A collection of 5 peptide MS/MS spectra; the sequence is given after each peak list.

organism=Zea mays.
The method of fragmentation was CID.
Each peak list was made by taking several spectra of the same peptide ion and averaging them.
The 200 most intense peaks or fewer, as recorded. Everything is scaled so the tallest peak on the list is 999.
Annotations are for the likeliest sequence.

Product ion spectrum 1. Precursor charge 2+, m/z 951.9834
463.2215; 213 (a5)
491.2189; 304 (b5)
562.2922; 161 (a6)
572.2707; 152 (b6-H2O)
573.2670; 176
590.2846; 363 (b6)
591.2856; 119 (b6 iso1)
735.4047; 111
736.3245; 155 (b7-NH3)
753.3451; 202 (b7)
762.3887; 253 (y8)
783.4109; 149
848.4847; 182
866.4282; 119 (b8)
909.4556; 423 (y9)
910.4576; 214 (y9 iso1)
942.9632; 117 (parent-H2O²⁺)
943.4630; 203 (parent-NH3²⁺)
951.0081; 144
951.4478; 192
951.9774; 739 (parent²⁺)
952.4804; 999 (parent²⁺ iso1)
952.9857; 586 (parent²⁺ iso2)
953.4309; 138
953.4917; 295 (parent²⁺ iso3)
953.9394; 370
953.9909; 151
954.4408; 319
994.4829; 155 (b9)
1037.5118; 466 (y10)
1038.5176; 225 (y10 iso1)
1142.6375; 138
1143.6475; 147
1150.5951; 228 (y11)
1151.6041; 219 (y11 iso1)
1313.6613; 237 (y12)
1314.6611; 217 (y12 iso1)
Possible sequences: {"NTAGFVYLQFDSVTAAAK": "90%"}

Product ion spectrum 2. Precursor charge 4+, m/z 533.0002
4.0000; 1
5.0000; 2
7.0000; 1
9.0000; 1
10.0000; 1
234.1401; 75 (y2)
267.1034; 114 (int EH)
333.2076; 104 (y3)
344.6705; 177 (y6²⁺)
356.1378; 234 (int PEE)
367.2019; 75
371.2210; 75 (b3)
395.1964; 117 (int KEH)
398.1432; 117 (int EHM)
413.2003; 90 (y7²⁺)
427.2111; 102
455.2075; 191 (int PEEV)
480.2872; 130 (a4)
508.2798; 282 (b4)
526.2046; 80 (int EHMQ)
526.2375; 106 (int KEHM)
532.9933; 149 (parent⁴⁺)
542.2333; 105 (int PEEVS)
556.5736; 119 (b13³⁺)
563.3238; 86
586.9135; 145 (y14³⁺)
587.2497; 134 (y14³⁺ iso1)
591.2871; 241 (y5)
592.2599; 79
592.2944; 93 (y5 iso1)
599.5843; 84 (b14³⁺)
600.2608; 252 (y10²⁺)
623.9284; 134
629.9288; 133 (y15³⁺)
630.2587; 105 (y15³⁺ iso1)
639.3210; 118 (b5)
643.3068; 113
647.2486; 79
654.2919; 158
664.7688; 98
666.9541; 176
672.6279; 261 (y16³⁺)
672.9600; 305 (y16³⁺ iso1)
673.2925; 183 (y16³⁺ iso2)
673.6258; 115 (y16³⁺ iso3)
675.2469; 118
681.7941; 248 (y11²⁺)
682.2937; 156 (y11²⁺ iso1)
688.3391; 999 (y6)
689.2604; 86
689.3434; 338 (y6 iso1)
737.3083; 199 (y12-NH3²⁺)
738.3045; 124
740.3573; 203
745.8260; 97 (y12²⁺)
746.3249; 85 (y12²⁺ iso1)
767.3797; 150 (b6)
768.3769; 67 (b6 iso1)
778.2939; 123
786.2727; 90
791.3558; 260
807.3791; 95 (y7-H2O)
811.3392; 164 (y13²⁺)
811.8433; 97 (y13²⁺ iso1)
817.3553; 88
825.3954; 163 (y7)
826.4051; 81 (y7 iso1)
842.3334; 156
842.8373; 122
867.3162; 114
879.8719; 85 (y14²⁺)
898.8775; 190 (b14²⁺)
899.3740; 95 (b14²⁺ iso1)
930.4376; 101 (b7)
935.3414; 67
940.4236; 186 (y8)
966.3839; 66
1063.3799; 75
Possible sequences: {"LKEHMQYC[+57.0215]VDHPEEVSK": "99%"}

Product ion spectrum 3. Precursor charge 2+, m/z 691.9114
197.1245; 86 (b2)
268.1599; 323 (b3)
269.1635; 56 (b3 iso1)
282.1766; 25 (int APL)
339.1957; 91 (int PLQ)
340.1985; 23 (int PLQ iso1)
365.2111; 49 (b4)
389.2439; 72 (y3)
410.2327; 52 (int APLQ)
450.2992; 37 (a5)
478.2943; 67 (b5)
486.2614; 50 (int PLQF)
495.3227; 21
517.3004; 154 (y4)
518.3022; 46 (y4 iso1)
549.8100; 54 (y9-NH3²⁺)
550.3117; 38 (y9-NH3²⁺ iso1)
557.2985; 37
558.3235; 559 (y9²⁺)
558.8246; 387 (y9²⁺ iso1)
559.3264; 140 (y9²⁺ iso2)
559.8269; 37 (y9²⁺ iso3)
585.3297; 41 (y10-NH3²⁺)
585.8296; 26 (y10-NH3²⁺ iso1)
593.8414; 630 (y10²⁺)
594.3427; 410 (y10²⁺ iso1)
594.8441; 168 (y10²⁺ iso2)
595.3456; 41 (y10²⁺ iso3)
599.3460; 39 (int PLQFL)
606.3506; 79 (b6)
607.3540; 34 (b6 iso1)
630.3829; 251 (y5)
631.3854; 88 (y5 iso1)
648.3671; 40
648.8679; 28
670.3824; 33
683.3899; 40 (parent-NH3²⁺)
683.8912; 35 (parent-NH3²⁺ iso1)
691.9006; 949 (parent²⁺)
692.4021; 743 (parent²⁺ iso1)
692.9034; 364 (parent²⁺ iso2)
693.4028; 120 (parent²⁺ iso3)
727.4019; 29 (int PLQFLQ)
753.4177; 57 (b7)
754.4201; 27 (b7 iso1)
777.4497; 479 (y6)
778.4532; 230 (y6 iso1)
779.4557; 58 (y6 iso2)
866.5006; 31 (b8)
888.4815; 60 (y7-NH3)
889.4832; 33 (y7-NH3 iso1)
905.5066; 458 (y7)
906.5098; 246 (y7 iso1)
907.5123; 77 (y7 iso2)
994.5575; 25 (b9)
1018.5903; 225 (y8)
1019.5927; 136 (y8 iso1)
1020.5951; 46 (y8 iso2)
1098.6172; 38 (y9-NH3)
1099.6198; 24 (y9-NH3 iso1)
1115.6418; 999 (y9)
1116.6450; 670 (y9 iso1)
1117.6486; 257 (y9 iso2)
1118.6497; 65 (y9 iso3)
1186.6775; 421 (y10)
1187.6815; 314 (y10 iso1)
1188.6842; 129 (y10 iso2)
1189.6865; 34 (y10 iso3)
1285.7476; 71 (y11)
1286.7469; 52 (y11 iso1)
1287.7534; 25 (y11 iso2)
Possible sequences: {"PVAPLQFLQTLR": "99%"}

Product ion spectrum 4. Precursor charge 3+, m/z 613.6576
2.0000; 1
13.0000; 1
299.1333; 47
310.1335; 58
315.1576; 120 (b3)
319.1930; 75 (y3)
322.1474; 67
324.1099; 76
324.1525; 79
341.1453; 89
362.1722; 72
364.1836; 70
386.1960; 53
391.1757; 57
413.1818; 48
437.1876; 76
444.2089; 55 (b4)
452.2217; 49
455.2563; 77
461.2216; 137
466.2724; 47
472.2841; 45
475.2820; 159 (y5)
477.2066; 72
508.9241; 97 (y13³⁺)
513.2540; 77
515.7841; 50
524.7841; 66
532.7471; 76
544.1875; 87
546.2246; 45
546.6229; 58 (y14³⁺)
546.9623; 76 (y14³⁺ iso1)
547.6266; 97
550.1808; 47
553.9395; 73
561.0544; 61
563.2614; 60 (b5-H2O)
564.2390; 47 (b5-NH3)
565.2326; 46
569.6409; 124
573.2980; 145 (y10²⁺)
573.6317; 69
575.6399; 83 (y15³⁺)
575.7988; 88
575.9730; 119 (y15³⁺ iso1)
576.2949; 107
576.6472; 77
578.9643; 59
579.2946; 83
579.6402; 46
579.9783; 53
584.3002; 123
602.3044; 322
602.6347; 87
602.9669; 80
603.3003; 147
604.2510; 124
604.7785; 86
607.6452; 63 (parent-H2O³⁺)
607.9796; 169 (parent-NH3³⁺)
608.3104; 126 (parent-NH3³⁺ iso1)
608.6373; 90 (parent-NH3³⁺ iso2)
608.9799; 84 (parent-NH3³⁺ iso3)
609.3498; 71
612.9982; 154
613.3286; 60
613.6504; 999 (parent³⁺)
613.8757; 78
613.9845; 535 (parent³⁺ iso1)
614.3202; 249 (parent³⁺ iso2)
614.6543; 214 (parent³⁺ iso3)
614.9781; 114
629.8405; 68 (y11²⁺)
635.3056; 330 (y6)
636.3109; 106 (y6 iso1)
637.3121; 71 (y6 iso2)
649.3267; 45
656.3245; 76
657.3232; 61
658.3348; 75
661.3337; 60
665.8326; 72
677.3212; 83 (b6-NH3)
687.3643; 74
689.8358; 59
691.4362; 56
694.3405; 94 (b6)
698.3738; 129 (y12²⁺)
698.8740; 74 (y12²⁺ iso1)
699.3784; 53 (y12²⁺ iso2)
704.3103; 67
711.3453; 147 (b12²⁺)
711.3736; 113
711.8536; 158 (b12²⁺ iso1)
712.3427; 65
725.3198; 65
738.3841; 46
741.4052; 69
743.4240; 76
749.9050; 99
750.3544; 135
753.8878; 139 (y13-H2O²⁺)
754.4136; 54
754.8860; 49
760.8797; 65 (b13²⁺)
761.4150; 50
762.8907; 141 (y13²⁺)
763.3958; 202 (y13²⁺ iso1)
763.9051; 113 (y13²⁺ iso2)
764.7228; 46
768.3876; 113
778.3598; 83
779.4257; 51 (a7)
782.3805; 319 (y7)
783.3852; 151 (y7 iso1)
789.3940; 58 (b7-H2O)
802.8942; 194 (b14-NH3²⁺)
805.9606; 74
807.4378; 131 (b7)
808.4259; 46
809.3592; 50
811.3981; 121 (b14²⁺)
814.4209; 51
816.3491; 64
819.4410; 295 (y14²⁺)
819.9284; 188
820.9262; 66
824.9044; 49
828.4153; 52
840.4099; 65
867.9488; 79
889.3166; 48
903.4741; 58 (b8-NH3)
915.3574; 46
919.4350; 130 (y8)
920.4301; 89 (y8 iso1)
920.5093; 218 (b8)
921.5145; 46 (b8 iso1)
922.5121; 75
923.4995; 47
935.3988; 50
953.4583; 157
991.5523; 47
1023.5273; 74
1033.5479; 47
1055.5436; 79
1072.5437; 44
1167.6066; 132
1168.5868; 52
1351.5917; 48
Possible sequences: {"NSLEHLLLHFC[+57.0215]GVTAK": "99%"}

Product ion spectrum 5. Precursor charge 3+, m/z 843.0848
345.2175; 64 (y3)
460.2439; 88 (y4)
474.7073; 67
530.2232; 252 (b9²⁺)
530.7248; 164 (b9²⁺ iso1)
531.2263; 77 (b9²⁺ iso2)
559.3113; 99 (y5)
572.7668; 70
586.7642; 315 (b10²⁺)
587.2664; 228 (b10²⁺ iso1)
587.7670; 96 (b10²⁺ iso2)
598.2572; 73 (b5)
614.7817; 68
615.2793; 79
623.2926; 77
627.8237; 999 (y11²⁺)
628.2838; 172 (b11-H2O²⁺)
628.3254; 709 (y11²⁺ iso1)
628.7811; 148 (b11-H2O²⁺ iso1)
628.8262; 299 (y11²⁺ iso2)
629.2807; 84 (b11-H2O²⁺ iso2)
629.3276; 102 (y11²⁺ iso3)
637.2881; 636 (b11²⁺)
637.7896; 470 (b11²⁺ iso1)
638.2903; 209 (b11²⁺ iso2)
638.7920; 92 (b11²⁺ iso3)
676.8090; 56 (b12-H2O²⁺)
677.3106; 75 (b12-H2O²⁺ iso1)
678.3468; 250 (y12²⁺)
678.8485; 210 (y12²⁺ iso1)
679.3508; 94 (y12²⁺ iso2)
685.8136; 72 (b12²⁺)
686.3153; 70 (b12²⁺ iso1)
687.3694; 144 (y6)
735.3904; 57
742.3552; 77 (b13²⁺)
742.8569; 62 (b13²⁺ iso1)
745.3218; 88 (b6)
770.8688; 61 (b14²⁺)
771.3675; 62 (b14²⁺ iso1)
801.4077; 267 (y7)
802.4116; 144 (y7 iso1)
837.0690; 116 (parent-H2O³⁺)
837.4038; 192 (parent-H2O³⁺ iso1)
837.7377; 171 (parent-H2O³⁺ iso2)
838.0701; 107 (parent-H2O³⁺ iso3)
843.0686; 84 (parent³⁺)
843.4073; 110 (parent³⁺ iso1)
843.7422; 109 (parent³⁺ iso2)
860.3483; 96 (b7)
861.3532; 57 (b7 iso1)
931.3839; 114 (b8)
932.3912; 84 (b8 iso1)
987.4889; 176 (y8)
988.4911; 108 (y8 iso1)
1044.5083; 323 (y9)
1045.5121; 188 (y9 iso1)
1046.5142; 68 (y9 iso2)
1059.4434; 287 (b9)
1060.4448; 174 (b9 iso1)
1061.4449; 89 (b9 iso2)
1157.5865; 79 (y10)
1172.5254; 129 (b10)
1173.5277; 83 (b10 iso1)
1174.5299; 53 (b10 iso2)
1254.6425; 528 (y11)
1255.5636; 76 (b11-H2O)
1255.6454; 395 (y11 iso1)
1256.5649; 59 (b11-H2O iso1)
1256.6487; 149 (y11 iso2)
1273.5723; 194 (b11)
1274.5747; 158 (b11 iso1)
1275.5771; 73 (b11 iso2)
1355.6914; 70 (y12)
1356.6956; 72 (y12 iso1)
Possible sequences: {"MSHELFDAQLTPLGWNQVDGLR": "99%"}